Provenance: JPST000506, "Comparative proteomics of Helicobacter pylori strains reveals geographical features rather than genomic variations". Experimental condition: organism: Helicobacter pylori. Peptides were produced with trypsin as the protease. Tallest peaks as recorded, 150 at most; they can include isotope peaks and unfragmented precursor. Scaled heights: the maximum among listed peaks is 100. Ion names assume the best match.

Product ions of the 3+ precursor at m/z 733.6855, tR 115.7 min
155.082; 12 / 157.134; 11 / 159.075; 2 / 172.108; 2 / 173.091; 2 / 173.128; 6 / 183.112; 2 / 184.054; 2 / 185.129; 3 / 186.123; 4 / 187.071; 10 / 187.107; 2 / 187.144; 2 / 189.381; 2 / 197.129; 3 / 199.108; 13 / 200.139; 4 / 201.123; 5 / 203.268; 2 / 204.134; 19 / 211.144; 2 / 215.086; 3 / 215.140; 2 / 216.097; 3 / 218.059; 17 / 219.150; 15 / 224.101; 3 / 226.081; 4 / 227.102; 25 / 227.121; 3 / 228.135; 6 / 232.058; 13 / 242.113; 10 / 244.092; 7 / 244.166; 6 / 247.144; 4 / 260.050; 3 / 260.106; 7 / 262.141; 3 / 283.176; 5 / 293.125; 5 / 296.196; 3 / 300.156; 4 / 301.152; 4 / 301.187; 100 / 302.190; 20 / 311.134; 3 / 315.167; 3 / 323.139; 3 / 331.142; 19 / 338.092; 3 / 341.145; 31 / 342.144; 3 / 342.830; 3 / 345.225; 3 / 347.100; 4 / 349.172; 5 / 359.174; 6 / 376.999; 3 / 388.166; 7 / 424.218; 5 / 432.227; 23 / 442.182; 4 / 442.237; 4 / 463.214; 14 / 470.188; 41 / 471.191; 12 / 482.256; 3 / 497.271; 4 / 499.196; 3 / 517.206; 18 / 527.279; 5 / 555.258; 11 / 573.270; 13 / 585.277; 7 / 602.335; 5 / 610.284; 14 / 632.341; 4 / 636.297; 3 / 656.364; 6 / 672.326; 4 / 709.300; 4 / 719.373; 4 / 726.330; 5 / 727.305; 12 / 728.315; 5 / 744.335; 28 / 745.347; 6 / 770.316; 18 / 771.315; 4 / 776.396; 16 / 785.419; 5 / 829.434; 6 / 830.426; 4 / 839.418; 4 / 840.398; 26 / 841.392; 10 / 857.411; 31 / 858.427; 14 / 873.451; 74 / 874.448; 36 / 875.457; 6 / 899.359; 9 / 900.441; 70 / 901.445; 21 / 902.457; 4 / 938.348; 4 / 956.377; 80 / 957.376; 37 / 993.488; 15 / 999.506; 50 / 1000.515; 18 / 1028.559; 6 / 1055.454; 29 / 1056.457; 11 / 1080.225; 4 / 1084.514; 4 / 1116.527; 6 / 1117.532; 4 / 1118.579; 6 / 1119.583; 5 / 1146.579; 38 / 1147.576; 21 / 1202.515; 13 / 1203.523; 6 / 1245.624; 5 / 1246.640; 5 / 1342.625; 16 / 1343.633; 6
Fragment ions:
204.134	y2 +GK
301.187	y3 +P
432.227	y4 +M
632.341	y6 +SI
719.373	y7 +S
776.396	y8 +G
873.451	y9 +P
1116.527	y11 +NE
1342.625	y13 +PE
218.059	b2 +C[Carbamidomethyl]G
331.142	b3 +L
388.166	b4 +G
517.206	b5 +E
744.335	b7 +LN
857.411	b8 +I
186.123	y2-H2O
187.107	y2-NH3
283.176	y3-H2O
499.196	b5-H2O
726.330	b7-H2O
727.305	b7-NH3
839.418	b8-H2O
840.398	b8-NH3
224.101	int(PGS-H2O)
228.135	int(GLG)
242.113	int(PGS)
300.156	int(LGE)
341.145	int(PEN)
470.188	int(PENE)
573.270	int(PGSSIM)
302.190	y3 iso1
471.191	int(PENE) iso1
728.315	b7-NH3 iso1
874.448	y9 iso1
875.457	y9 iso2
1117.532	y11 iso1
1343.633	y13 iso1
First choice: C[Carbamidomethyl]GLGELNIPENEPGSSIMPGK, 99%
Formula: C92H151N25O33S2
Precursor error: -0.0 ppm
Matched intensity: 43%
Bond coverage: 14 of 20
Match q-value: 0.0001
Observed mass: 2198.035 Da
Order not shown by the fragments: C1-G2, L6-N7, P9-E10, N11-E12, S16-I17, G20-K21